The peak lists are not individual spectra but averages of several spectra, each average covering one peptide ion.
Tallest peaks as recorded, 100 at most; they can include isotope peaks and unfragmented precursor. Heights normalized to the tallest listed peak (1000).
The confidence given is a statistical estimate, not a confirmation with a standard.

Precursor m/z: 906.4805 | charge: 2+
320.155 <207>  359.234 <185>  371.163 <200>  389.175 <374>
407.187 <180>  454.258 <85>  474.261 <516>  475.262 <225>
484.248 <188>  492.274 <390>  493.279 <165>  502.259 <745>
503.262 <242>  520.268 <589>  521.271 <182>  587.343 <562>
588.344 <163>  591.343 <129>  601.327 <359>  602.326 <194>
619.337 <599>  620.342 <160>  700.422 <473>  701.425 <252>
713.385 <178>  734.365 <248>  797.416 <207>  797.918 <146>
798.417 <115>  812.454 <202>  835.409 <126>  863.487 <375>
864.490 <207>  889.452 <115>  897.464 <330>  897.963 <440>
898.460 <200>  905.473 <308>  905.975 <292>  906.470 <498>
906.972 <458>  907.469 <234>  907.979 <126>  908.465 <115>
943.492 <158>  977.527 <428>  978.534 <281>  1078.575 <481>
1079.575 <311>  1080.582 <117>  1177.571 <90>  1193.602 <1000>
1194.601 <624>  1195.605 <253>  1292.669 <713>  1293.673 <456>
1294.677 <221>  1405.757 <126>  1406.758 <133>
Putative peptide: AFTSLVDTNYILDAIR, very high
Share of listed intensity explained: 89%
Cleavages seen: 12 of 15
Order taken from the database: A1-F2, A14-R16
Identified fragments: y3 +AIR = 359.234 | y4 +D = 474.261 | y5 +L = 587.343 | y6 +I = 700.422 | y7 +Y = 863.487 | y8 +N = 977.527 | y9 +T = 1078.575 | y10 +D = 1193.602 | y11 +V = 1292.669 | y12 +L = 1405.757 | y14(2+) +TS = 797.416 | b3 +AFT = 320.155 | b4 +S = 407.187 | b5 +L = 520.268 | b6 +V = 619.337 | b7 +D = 734.365 | b8 +T = 835.409 | b4-H2O = 389.175 | b5-H2O = 502.259 | b6-H2O = 601.327 | a5 = 492.274 | a6 = 591.343 | parent-H2O(2+) = 897.464 | parent-NH3(2+) = 897.963 | parent(2+) = 906.470 | y4+i = 475.262 | a5+i = 493.279 | b5-H2O+i = 503.262 | b5+i = 521.271 | y5+i = 588.344 | b6-H2O+i = 602.326 | b6+i = 620.342 | y6+i = 701.425 | y14(2+)+i = 797.918 | y14(2+)+2i = 798.417 | y7+i = 864.490 | parent-NH3(2+)+i = 898.460 | parent(2+)+i = 906.972 | parent(2+)+2i = 907.469 | parent(2+)+3i = 907.979 | y8+i = 978.534 | y9+i = 1079.575 | y9+2i = 1080.582 | y10+i = 1194.601 | y10+2i = 1195.605 | y11+i = 1293.673 | y11+2i = 1294.677 | y12+i = 1406.758

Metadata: Sample source (organism): Zea mays. The fragments were produced by CID.